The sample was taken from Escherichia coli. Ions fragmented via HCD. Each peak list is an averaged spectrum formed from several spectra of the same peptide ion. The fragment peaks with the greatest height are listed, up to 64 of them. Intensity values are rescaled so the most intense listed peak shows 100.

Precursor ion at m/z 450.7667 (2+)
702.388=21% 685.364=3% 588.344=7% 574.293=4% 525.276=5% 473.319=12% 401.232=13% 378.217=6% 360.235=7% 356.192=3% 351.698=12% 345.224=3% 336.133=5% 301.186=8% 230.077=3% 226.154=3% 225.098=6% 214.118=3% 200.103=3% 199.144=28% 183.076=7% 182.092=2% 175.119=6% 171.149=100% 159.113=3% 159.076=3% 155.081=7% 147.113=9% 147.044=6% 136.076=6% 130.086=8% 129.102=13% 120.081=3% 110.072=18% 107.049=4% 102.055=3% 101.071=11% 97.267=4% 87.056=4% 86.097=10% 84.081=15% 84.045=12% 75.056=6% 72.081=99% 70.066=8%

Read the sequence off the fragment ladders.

The precursor ion at m/z 450.7667 carries charge 2+, so its neutral mass is 899.519 Da.

y series | from C-terminus | start H2O + H+ (19.018):
y1 147.113: +128.095 = K
y3 360.235: +213.122 = a gap that fits G + R, or N + V (order open)
y4 473.319: +113.084 = L/I
y5 588.344: +115.025 = D
y6 702.388: +114.044 = N
Gap between the last y ion and the whole peptide (MH+): 198.14 = perhaps V + V

So far the sequence reads (198.14 Da)NDL(213.122 Da)K, with masses in place of the unread parts. Mass does not tell L from I, so L stands for either.

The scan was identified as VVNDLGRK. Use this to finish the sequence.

VV weighs 198.137, for the gap of 198.14.
GR weighs 213.123, for the gap of 213.122.
Its calculated mass is 899.519 Da, and the precursor gives 899.519.

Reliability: 0.99
Marked peaks: 147.113 [y1], 360.235 [y3], 473.319 [y4], 588.344 [y5], 702.388 [y6], 351.698 [y6^2], 401.232 [y7^2], 199.144 [b2], 129.102 [y1-H2O], 130.086 [y1-NH3], 685.364 [y6-NH3], 171.149 [a2], 214.118 [VN internal], 230.077 [ND internal], 72.081 [imm. V], 84.081 [imm. K-NH3], 86.097 [imm. L/I], 87.056 [imm. N]